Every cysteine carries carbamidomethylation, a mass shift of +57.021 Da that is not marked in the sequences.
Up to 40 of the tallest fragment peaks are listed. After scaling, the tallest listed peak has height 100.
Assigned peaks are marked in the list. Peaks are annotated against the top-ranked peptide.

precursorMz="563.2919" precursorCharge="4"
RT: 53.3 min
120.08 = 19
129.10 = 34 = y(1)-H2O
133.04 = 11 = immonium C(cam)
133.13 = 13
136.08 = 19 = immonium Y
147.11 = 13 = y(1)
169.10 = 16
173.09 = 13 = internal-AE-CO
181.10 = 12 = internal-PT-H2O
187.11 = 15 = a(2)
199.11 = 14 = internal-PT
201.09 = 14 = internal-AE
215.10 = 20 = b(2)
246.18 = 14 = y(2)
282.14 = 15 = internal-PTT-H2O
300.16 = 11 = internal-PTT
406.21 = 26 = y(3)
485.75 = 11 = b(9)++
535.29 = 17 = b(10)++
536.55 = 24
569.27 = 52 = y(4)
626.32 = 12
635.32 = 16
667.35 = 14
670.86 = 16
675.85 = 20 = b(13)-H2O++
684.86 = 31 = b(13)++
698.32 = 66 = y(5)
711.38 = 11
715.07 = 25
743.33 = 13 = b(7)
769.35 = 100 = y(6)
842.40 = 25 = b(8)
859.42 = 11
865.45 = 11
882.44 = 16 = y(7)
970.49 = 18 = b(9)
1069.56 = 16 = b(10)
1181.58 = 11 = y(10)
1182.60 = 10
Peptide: VDAERDGVKVPTTLAEYCVK
Est. probability: 99%
Mods: only the fixed ones; Mass error: +1.0 ppm; Explained intensity: 76%; From protein: Ubiquitin-conjugating enzyme E2 R1 (CDC34, P49427); Observed mass: 2249.138 Da; Residues the ladder does not order: V1-D2, A3-G7, P11-T13

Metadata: The sample comes from Homo sapiens. Recorded for this sample: extract: whole proteome; method: triplex SILAC (light/medium/heavy), basic reversed-phase fractionation, Q Exactive; silac mix: light DMSO, medium lenalidomide 1 uM, heavy lenalidomide 10 uM; fraction: 03. Protein cleavage by trypsin. Method used for fragmentation: HCD.